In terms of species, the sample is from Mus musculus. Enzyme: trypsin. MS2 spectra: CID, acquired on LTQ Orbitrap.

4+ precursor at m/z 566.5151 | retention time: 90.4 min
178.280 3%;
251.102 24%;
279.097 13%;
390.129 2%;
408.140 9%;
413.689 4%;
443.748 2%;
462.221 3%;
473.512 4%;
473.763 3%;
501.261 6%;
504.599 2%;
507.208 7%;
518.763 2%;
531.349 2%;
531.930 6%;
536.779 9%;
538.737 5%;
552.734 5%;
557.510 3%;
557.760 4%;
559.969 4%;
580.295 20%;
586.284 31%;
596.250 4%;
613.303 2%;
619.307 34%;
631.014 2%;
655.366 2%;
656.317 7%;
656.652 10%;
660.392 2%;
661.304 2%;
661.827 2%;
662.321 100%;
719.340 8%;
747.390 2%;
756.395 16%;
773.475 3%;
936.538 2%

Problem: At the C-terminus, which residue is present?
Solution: Arginine, R.

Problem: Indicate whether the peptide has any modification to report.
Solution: No modifications to list.

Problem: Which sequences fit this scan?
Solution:
1. DYEVYRDYSADGQLLHYR: 0.99

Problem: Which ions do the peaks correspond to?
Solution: 251.102 -> a2, 279.097 -> b2, 390.129 -> b3-H2O, 408.140 -> b3, 413.689 -> b6^2, 443.748 -> y7^2, 501.261 -> y8^2, 507.208 -> b4, 531.930 -> y13^3, 536.779 -> y9^2, 552.734 -> b8^2, 580.295 -> y10^2, 586.284 -> y14^3, 596.250 -> b9^2, 619.307 -> y15^3, 661.827 -> y11^2, 662.321 -> y16^3, 719.340 -> y12^2

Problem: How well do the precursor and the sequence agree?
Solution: Referenced to the computed m/z of 566.5158, the error is -1.3 ppm.

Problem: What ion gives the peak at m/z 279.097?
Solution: At m/z 279.097 the ion is b2, which denotes the first 2 residues (DY), charge 1+.

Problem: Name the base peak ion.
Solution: Identity of m/z 662.321: y16^3 - the last 16 residues (EVYRDYSADGQLLHYR), charge 3+.